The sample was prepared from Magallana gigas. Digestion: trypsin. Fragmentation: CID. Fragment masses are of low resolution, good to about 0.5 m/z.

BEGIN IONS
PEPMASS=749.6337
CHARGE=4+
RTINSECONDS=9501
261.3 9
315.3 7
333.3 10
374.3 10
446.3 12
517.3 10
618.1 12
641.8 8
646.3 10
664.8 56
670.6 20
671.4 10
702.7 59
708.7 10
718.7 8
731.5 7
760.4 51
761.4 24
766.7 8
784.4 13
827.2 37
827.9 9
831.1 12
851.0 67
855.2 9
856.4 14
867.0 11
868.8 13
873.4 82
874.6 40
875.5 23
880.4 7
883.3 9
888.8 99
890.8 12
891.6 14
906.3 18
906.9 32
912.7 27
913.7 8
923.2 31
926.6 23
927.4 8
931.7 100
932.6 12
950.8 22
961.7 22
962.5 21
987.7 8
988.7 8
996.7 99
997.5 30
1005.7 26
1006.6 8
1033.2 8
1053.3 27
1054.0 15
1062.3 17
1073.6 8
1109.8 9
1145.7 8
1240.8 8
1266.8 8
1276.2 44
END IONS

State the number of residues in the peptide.
It contains 28 residues.

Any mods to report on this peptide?
No modifications to list.

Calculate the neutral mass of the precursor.
The expression (m/z − 1.00728) × 4 evaluates to 2994.506 Da.

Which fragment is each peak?
333.3 → y3 +EGK
446.3 → y4 +L
517.3 → y5 +A
646.3 → y6 +E
760.4 → y7 +N
873.4 → y8 +I
1073.6 → y10 +SI
912.7 → y26^3+
261.3 → b2 +IF
374.3 → b3 +L
890.8 → b16^2+
926.6 → b17^2+ +A
1005.7 → b19^2+ +AS
1062.3 → b20^2+ +I
856.4 → y8-NH3
671.4 → b6-H2O
1266.8 → b24-H2O^2+
996.7 → b19-H2O^2+ or y18^2+
761.4 → y7 isotope
874.6 → y8 isotope

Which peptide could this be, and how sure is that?
  IFLISDGSVAEDKFEEAASIINEALEGK, 99%

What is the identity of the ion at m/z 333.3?
m/z 333.3 is labelled y3, which refers to the last 3 residues (EGK), charge 1+.

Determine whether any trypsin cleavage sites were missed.
1, located after K13.

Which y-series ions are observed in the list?
y3, y4, y5, y6, y7, y8, y10 and y26.